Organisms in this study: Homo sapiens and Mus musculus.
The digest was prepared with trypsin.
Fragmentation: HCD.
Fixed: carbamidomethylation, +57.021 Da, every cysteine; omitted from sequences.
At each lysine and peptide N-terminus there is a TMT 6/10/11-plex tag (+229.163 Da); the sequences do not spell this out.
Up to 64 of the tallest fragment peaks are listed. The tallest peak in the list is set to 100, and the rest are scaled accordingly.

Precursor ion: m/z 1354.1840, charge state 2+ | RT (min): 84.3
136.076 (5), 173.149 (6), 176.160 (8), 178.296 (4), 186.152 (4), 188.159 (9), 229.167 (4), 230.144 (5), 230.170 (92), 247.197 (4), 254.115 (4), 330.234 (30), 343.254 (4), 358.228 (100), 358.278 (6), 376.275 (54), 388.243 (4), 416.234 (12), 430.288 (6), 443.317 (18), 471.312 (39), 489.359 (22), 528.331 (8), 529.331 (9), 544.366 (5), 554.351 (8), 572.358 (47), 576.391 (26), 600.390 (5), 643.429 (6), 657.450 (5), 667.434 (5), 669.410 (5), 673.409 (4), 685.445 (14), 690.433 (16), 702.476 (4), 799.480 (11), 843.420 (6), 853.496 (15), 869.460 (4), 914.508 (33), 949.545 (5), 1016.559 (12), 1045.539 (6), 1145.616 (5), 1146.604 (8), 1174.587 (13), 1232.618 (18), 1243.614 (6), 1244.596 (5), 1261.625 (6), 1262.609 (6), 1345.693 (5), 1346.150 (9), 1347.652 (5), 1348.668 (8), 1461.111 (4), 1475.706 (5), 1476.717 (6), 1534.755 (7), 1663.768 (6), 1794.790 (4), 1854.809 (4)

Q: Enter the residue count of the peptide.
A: Peptide length = 19 residues.

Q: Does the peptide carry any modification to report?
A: No, nothing to report.

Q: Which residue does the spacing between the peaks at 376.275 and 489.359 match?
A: Here the gap is 113.084, a match for leucine or isoleucine (L/I) with its residue mass of 113.084.

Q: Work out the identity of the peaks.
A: 376.275 [y1 +K]; 489.359 [y2 +L]; 576.391 [y3 +S]; 690.433 [y4 +N]; 853.496 [y5 +Y]; 1016.559 [y6 +Y]; 1347.652 [y9 +DSE]; 358.228 [b1 +Q]; 471.312 [b2 +I]; 572.358 [b3 +T]; 685.445 [b4 +L]; 799.480 [b5 +N]; 914.508 [b6 +D]; 1174.587 [b8 +ME]; 1261.625 [b9 +S]; 673.409 [y4-NH3]; 554.351 [b3-H2O]; 667.434 [b4-H2O]; 1243.614 [b9-H2O]; 1244.596 [b9-NH3]; 330.234 [a1]; 443.317 [a2]; 544.366 [a3]; 657.450 [a4]; 1146.604 [a8]; 136.076 [imm(Y)]; 230.170 [intact tag]

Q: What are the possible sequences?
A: QITLNDMESVDSEYYNSLK - 0.99

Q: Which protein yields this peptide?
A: E3 ubiquitin-protein ligase NEDD4-like (NEDD4L, Q96PU5, Homo sapiens), residues 743 to 761 (shared; other genes: 1).

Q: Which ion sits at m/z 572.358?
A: The identity of the m/z 572.358 peak is b3: the first 3 residues (QIT), charge 1+.